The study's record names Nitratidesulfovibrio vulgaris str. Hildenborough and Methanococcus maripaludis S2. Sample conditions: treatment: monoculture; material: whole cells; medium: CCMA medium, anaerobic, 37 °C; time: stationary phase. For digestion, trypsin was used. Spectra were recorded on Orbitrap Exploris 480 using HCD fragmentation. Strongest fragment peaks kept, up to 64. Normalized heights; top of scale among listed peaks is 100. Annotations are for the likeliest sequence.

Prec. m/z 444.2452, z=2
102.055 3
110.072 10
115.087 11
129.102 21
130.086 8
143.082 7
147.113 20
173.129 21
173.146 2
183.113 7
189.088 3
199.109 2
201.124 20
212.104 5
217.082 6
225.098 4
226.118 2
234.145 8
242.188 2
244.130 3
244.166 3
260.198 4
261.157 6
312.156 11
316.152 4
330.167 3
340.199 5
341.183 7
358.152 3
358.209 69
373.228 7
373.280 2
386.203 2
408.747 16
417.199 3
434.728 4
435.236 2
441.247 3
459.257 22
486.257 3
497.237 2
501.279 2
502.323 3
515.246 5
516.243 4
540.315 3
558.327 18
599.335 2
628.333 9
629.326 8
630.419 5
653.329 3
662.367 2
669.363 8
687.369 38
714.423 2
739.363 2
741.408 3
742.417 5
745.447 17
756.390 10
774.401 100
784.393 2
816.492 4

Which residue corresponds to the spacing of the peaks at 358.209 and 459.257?
The spacing of 101.048 matches threonine (T), whose residue mass is 101.048.

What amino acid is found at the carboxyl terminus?
That is lysine (K).

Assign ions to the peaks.
147.113  y1
261.157  y2
358.209  y3
459.257  y4
558.327  y5
687.369  y6
774.401  y7
201.124  b2
330.167  b3
129.102  y1-H2O
130.086  y1-NH3
244.130  y2-NH3
340.199  y3-H2O
341.183  y3-NH3
441.247  y4-H2O
540.315  y5-H2O
669.363  y6-H2O
756.390  y7-H2O
183.113  b2-H2O
312.156  b3-H2O
173.129  a2
435.236  precursor-H2O^2
189.088  internal SE-CO
199.109  internal TP
212.104  internal PN
217.082  internal SE
316.152  internal SEV
417.199  internal SEVT
102.055  Imm-E

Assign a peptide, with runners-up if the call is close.
1. ISEVTPNK (near certain, 99%)
Likely interfering peptide: AADKEILK [z=2] - b2 143.082, y2 260.198, y3 373.280, b4 386.203, y4 502.323, b5 515.246, b6 628.333, y5 630.419, y6 745.447